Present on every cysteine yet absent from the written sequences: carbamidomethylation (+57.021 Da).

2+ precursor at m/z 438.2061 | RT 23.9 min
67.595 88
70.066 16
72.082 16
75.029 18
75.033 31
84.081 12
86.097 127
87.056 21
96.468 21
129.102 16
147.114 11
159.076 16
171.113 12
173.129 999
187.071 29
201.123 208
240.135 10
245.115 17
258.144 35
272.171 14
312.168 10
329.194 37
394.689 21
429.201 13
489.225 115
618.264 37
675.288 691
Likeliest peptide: SIGECGPR
Estimated probability: 50%
Also possible: SLGECGPR 50%
Peak annotations for the first candidate:
67.595 88 unassigned
70.066 16 imm(P)
72.082 16 unassigned
75.029 18 unassigned
75.033 31 unassigned
84.081 12 unassigned
86.097 127 imm(L/I)
87.056 21 unassigned
96.468 21 unassigned
129.102 16 unassigned
147.114 11 unassigned
159.076 16 int(GE-CO)
171.113 12 int(IG)
173.129 999 a2
187.071 29 int(GE)
201.123 208 b2
240.135 10 b3-H2O
245.115 17 y4²⁺
258.144 35 b3
272.171 14 y2
312.168 10 y3-NH3
329.194 37 y3
394.689 21 y7²⁺
429.201 13 precursor-H2O²⁺
489.225 115 y4
618.264 37 y5
675.288 691 y6

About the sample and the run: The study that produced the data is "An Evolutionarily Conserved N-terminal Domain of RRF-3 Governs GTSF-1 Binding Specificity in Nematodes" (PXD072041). Organisms in this study: Caenorhabditis briggsae and Pristionchus pacificus. The sample: material: whole animals (gravid adults); genotype: wild type; treatment: IgG control (rabbit IgG); time: adult; extract: immunoprecipitation. The peptides come from proteins digested with trypsin. The instrument was Q Exactive Plus, and the fragmentation method was HCD.